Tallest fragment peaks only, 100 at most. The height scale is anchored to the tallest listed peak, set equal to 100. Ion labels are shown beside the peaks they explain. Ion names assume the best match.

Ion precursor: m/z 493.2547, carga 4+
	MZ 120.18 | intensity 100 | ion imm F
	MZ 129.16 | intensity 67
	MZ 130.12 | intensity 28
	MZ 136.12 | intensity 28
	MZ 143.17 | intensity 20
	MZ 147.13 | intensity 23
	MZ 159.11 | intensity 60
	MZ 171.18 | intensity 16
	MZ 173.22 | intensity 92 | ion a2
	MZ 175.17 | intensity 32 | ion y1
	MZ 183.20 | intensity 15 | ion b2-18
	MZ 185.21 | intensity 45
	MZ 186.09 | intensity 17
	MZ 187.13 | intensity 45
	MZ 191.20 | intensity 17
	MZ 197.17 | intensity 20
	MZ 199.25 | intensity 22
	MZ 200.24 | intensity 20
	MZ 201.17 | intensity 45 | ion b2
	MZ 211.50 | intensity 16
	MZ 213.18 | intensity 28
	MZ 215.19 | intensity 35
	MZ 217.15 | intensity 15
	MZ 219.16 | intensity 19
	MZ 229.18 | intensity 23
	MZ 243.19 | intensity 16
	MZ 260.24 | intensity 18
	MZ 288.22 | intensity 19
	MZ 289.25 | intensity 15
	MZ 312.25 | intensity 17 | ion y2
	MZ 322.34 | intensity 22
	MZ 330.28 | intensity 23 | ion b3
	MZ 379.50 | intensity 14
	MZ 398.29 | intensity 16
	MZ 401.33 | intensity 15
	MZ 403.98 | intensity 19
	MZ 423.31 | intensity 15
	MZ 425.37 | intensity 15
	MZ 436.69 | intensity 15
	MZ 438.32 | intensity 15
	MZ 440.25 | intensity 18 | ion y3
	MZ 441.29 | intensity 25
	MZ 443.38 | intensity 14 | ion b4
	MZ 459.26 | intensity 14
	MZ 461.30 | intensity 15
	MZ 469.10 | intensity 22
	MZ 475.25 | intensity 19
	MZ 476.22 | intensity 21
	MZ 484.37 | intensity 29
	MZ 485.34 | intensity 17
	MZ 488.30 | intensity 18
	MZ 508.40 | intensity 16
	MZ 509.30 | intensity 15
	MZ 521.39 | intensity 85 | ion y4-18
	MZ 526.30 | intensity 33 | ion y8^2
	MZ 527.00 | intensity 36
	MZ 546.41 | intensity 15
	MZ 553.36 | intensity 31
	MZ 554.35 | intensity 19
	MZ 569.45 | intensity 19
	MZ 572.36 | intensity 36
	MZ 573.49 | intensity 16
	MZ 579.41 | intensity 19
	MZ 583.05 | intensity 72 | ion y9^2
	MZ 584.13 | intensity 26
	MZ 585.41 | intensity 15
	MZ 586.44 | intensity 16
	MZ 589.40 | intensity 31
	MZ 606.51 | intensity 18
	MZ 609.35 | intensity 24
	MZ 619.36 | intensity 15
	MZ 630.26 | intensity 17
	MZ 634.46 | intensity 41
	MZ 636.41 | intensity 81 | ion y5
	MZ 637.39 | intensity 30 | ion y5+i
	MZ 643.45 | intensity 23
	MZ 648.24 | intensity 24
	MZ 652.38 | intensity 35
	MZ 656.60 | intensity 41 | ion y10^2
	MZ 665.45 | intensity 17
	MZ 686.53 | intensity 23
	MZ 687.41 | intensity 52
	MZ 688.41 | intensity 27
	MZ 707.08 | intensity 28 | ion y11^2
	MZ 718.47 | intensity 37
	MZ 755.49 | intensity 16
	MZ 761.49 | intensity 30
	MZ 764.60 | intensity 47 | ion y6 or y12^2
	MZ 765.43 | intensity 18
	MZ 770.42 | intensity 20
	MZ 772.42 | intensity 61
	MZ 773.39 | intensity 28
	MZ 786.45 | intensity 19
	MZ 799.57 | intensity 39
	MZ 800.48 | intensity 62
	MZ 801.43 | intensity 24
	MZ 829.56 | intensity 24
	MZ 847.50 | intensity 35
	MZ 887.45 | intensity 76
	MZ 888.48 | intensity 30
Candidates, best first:
#1 TVELDTFLDD[+57.0215]KPVQHR - 45%
#2 TVELDTFLDDK[+57.0215]PVQHR - 15%
#3 TVELDTFLD[+57.0215]DKPVQHR - 10%
Too few site-determining ions to place the modification firmly.
Neutral mass: 1968.990 Da

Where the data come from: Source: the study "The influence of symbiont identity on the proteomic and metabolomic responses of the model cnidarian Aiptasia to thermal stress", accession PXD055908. Derived from Exaiptasia diaphana. Sample details: material: host tissue fraction (symbionts removed). Digest: trypsin. The mass spectrometer used was Orbitrap Fusion Lumos, with HCD as the fragmentation method. MS2 resolution: low (0.5 m/z tolerance).